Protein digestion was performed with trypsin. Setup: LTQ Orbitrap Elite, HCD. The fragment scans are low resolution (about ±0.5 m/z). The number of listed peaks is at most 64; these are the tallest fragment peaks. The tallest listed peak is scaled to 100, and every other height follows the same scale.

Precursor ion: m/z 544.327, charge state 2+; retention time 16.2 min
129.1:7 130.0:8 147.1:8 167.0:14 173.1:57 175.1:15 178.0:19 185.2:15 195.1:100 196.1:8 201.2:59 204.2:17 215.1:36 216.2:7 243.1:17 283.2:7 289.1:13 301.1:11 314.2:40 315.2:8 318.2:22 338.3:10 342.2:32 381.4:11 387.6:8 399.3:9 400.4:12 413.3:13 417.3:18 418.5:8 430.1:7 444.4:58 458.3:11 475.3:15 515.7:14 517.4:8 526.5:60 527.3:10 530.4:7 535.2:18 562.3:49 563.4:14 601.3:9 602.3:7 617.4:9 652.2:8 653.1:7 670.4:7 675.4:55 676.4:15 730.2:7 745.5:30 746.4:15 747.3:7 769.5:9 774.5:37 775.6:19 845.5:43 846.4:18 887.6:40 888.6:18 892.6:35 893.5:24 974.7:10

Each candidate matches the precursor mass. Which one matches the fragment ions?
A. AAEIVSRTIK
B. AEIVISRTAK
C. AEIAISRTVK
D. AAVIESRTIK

Answer: B
A count of matched b and y ions gives 2 for A, 14 for B, 7 for C and 3 for D.

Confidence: confident, 99%
Matched peaks:
ion	m/z
y1-H2O	129.1
y1	147.1
a2	173.1
b2	201.2
b3	314.2
y6++	338.3
b4	413.3
y8++	444.4
y4-NH3	458.3
y4	475.3
b5	526.5
precursor-H2O++	535.2
y5	562.3
y5 isotope	563.4
y6	675.4
y6 isotope	676.4
b7	769.5
y7	774.5
y7 isotope	775.6
y8	887.6
y8 isotope	888.6